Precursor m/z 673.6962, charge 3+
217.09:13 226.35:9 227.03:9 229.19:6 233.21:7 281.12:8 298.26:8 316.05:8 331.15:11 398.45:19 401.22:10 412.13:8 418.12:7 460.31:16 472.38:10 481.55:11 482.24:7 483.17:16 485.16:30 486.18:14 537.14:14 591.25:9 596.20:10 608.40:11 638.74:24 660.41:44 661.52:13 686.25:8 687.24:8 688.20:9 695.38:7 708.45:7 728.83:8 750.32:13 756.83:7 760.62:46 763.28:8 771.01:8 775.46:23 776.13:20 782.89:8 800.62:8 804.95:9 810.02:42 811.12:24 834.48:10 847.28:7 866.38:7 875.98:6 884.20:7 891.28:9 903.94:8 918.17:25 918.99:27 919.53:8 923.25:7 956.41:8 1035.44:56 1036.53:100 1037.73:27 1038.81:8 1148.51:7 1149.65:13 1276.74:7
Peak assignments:
| m/z | ion |
|---|---|
| 331.15 | y3 +GVR |
| 460.31 | y4 +E |
| 660.41 | y6 +SI |
| 775.46 | y7 +N[Deamidated] |
| 1035.44 | y9 +PY |
| 1148.51 | y10 +L |
| 1276.74 | y11 +K |
| 638.74 | y11^2 |
| 760.62 | y14^2 +SGV |
| 810.02 | y15^2 +V |
| 918.17 | y17^2 +SE |
| 401.22 | b4 |
| 923.25 | b18^2 |
| 482.24 | b5-H2O |
| 661.52 | y6 isotope |
Likeliest peptide: ALSEVSGVKLPYN[Deamidated]SIEGVR
Est. probability: 0.98
Next best: none close
Modifications: deamidation on N13
Precursor error: -0.8 ppm
Cleavages seen: 11 of 18
Neutral mass: 2018.067 Da

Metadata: The sample was prepared from Arabidopsis thaliana. Conditions of this sample: genotype: DCS5 overexpression (YFP tag); treatment: immunoprecipitation bait DCS5 (YFP tag). Digestion enzyme: trypsin. Acquisition: HCD on Orbitrap Fusion. MS2 resolution: low (0.5 m/z tolerance).